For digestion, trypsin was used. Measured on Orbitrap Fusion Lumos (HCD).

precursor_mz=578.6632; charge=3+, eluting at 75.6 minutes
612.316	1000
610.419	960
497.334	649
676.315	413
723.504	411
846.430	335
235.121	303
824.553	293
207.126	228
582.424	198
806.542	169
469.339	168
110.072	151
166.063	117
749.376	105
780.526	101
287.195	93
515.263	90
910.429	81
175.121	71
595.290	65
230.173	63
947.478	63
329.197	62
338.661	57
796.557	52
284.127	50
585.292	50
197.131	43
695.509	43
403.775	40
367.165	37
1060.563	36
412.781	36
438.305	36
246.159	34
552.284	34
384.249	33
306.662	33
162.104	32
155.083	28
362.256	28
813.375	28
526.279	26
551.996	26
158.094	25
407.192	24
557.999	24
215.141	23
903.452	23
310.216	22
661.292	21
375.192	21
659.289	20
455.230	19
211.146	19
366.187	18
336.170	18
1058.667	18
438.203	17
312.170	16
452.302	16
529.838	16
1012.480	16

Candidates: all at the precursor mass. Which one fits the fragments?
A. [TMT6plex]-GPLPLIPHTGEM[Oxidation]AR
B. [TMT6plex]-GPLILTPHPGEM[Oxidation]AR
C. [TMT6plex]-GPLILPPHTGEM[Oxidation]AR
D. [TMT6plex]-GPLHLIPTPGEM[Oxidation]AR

Choose B, [TMT6plex]-GPLILTPHPGEM[Oxidation]AR.

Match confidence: very high, 99%
Peak assignments: 175.121 (y1 +R); 246.159 (y2 +A); 676.315 (y6); 338.661 (y6(2+)); 813.375 (y7 +H); 407.192 (y7(2+)); 910.429 (y8 +P); 287.195 (b1 +[TMT6plex]-G); 384.249 (b2 +P); 497.334 (b3 +L); 610.419 (b4 +I); 723.504 (b5 +L); 824.553 (b6 +T); 1058.667 (b8 +PH); 529.838 (b8(2+)); 158.094 (y1-NH3); 329.197 (y3-CH4SO); 515.263 (y5-CH4SO); 612.316 (y6-CH4SO); 659.289 (y6-NH3); 306.662 (y6-CH4SO(2+)); 749.376 (y7-CH4SO); 375.192 (y7-CH4SO(2+)); 846.430 (y8-CH4SO); 947.478 (y9-CH4SO); 1060.563 (y10-CH4SO); 806.542 (b6-H2O); 469.339 (a3); 582.424 (a4); 695.509 (a5); 796.557 (a6); 155.083 (int PG); 197.131 (int LT-H2O); 207.126 (int PH-CO); 211.146 (int PL); 215.141 (int LT); 235.121 (int PH); 284.127 (int PGE); 336.170 (int TPH); 110.072 (imm. H); 230.173 (tag ion)